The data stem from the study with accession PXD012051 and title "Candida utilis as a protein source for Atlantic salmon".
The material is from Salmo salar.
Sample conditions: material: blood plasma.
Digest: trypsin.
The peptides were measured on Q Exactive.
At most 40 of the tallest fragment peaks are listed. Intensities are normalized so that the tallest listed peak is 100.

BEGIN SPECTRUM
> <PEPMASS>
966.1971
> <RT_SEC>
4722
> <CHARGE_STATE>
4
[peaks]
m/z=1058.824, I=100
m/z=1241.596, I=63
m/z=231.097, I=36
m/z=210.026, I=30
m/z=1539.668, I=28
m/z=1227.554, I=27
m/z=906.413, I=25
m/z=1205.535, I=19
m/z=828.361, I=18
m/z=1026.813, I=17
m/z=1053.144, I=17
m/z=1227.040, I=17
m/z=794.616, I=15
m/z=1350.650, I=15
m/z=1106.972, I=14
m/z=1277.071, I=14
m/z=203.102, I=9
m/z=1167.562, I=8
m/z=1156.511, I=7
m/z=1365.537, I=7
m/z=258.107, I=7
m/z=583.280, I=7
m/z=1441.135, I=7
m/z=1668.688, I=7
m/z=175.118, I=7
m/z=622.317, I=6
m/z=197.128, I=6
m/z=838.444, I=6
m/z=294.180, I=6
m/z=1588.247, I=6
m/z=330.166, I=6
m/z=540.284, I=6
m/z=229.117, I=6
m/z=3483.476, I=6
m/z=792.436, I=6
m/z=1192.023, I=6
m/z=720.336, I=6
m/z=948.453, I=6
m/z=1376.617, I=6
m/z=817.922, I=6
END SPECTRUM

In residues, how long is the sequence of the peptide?
35 residues.

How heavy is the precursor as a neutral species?
3860.759 Da, from (m/z − 1.00728) × 4.

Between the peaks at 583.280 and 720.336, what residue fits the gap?
Taking the difference yields 137.056, in agreement with histidine (H), residue mass 137.059.

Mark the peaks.
y1 175.118
internal PV 197.128
a2 203.102
internal EV 229.117
b2 231.097
internal EQ 258.107
internal PPV 294.180
b3 330.166
y5 583.280
internal PPVEAQ 622.317
y6 720.336
y7 906.413
y29+++ 1058.824
y19++ 1106.972
y20++ 1156.511
y21++ 1192.023
y10 1205.535
y22++ 1227.554
y23++ 1277.071
y11 1365.537
y25++ 1376.617
y26++ 1441.135
y14 1668.688

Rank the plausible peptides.
#1 TEVEQTPPVEAQVAAVQ[+0.9840]EGTKESSC[+57.0215]PSDWHTYGSR: 0.90

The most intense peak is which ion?
m/z 1058.824, ion y29+++, the last 29 residues (PPVEAQVAAVQEGTKESSCPSDWHTYGSR), charge 3+.